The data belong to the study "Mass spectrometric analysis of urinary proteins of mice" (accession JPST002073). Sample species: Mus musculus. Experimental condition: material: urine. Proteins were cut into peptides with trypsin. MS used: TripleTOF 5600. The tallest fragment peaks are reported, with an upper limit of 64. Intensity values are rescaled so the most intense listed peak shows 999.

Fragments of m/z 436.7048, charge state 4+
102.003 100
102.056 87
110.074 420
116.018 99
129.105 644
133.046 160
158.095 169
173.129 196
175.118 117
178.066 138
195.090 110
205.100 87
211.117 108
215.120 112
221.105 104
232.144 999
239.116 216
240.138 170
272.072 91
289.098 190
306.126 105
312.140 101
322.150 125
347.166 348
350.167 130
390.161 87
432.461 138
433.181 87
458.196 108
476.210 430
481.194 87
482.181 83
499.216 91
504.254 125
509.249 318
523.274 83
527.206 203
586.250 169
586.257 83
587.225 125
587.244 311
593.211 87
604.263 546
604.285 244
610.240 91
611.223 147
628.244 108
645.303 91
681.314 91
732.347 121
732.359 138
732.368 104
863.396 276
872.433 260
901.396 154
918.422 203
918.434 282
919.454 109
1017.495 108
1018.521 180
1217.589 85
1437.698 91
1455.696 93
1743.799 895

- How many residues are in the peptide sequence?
  It contains 15 residues.

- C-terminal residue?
  Arginine, i.e. R.

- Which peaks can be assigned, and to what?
  y_1 +R (175.118) | y_2 +G (232.144) | y_3 +D (347.166) | y_4 +E (476.210) | y_5 +Q (604.263) | y_6 +K (732.359) | y_8 +GE (918.422) | y_9 +V (1017.495) | y_9++ (509.249) | y_11 +TV (1217.589) | y_13 +TH (1455.696) | b_2 +C(+57.02)Q (289.098) | b_4 +TH (527.206) | b_5 +T (628.244) | y_1-NH3 (158.095) | y_4-H2O (458.196) | y_5-H2O (586.257) | y_5-NH3 (587.244) | y_8-NH3 (901.396) | y_13-H2O (1437.698) | b_2-NH3 (272.072) | b_5-H2O (610.240) | b_5-NH3 (611.223) | p (1743.799) | imm. H (110.074)

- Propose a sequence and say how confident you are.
  C(+57.02)QTHTVVGEKQEDGR
Probability correct: 0.99
Alternative assignments: none found